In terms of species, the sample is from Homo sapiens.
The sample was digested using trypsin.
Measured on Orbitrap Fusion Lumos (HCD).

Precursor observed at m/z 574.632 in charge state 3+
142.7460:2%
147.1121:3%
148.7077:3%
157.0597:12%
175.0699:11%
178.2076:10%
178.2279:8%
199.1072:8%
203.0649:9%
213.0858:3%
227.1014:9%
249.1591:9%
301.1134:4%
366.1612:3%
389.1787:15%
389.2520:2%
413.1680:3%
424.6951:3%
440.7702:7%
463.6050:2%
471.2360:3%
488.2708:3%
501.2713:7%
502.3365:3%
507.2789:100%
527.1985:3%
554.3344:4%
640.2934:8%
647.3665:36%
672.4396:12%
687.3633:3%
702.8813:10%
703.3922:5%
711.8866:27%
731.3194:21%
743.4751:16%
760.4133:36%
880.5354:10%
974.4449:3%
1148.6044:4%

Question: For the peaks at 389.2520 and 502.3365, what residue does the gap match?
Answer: The interval measures 113.0845 and matches leucine or isoleucine (L/I), residue mass 113.0841.

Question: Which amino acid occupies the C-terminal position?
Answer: That is lysine (K).

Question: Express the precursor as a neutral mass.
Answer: That works out to 1720.874 Da: (m/z − 1.00728) × 3.

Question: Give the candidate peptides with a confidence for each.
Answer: SDPEGENIHAGLLK(+114.04)K (prob. 85%); else SDPEGENIHAGLLKK(+114.04) (prob. 15%)
Too few site-determining ions to place the modification firmly.

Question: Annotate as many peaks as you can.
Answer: 147.11 (y1), 389.25 (y2), 502.34 (y3), 672.44 (y5), 743.48 (y6), 880.54 (y7), 440.77 (y7²⁺), 554.33 (y9²⁺), 647.37 (y11²⁺), 711.89 (y12²⁺), 760.41 (y13²⁺), 507.28 (y13³⁺), 203.06 (b2), 702.88 (y12-H2O²⁺), 175.07 (a2), 199.11 (internal-PE-CO), 213.09 (internal-DP), 227.10 (internal-PE), 301.11 (internal-GEN), 413.17 (internal-PEGE), 640.29 (internal-PEGENI)